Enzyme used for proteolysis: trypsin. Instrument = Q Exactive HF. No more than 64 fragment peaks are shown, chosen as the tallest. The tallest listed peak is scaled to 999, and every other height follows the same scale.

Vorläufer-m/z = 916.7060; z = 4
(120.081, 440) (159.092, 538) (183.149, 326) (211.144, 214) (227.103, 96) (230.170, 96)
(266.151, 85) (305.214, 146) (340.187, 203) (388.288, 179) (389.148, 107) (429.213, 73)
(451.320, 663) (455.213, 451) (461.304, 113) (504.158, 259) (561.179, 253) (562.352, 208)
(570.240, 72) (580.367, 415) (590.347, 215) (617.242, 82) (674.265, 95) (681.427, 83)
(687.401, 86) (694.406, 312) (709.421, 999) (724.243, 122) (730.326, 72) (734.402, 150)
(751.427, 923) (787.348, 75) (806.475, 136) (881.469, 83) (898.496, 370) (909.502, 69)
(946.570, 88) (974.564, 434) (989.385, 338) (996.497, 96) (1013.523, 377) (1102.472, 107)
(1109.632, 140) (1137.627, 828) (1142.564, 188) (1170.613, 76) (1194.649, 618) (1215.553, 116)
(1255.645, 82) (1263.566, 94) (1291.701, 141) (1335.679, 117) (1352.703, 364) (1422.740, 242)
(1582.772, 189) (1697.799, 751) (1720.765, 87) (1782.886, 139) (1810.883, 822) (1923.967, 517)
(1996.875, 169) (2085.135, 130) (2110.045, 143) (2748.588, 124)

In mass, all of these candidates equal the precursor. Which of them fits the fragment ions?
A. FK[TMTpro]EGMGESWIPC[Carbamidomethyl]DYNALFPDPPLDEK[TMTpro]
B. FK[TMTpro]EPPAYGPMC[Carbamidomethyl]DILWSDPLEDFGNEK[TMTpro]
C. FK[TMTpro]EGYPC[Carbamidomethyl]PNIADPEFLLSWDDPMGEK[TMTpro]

B: FK[TMTpro]EPPAYGPMC[Carbamidomethyl]DILWSDPLEDFGNEK[TMTpro]. Matching the b and y ions to the spectrum gives 3 for A, 20 for B and 3 for C.

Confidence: 98%
Assigned peaks:
120.081: imm(F)
159.092: imm(W)
183.149: internal PL-CO
211.144: internal PL
227.103: internal EP
266.151: internal PPA
305.214: tag ion
340.187: internal PLE
389.148: internal C[Carbamidomethyl]DI
429.213: internal PPAY
451.320: y1
455.213: internal DPLE
504.158: internal PMC[Carbamidomethyl]D
562.352: y2-H2O
617.242: internal PMC[Carbamidomethyl]DI
681.427: a3
694.406: y3
709.421: b3
730.326: internal PMC[Carbamidomethyl]DIL
734.402: y4-NH3
751.427: y4
806.475: b4
881.469: y5-NH3
898.496: y5
946.570: a6
974.564: b6
996.497: y6-NH3
1013.523: y6
1109.632: a7
1137.627: b7
1142.564: y7
1194.649: b8
1255.645: y8
1291.701: b9
1335.679: y9-NH3
1352.703: y9
1422.740: b10
1582.772: b11
1697.799: b12
1782.886: a13
1810.883: b13
1923.967: b14
2110.045: b15